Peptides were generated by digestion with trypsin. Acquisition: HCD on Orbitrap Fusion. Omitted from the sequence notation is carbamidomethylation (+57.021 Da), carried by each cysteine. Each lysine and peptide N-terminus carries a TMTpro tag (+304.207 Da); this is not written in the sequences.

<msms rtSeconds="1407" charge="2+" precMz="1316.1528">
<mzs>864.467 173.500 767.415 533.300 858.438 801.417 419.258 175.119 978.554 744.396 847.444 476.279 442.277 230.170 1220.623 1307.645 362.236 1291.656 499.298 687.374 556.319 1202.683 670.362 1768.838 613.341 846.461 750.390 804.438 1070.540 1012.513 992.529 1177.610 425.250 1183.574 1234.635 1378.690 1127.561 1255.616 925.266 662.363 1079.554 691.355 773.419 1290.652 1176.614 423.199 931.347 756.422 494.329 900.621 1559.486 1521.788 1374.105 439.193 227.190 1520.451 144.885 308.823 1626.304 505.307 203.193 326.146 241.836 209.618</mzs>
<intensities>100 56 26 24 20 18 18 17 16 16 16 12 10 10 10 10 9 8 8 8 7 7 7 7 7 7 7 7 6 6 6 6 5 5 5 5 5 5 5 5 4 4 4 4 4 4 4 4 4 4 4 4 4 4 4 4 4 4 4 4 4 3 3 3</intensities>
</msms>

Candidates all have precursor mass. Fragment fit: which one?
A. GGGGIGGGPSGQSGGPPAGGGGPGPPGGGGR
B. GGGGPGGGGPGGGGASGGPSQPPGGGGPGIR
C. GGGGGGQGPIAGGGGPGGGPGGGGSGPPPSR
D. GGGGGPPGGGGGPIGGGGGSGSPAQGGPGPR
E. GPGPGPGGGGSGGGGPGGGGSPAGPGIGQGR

B fits best. For the b and y ions, the match counts are 5 for A, 22 for B, 5 for C, 7 for D and 3 for E.

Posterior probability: 0.99
What each peak is: 864.47 y10; 767.42 y9; 533.30 b4; 858.44 b9; 801.42 b8; 419.26 b2; 175.12 y1; 744.40 b7; 847.44 y10-NH3; 476.28 b3; 442.28 y4; 1307.65 prec-NH3++; 362.24 b1; 499.30 y5; 687.37 b6; 556.32 y6; 670.36 y8; 613.34 y7; 750.39 y9-NH3; 1012.51 b11; 992.53 y11; 1177.61 y13 isotope; 425.25 y4-NH3; 1183.57 b14; 1079.55 y12; 773.42 a8; 1290.65 y15; 1176.61 y13; 423.20 PGGGGP internal; 505.31 a4; 326.15 PGGGG internal